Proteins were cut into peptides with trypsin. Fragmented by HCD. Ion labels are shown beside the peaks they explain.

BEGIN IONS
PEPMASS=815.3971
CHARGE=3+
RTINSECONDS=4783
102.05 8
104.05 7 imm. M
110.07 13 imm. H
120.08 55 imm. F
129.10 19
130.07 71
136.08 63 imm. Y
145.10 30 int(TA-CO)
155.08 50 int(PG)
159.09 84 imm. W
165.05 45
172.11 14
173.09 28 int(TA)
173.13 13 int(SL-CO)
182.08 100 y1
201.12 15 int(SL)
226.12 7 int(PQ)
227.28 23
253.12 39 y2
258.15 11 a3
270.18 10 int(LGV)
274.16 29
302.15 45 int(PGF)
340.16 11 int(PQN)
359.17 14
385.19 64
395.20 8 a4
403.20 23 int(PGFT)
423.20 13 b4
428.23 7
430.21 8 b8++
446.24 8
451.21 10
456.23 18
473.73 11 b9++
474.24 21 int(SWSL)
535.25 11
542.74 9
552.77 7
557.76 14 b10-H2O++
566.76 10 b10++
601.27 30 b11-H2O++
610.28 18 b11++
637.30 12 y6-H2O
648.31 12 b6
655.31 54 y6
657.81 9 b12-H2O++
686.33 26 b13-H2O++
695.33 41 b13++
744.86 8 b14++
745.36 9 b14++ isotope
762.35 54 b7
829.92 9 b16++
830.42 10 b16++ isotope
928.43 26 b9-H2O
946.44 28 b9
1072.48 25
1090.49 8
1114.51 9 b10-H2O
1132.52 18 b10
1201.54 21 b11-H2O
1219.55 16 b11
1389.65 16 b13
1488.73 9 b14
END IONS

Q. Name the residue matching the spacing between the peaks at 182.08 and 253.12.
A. Observed 71.04, residue mass 71.04, matched to alanine (A).

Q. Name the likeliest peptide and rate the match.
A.
1. LGDHPQNPSWSLGVLGMPGFTAY: 99%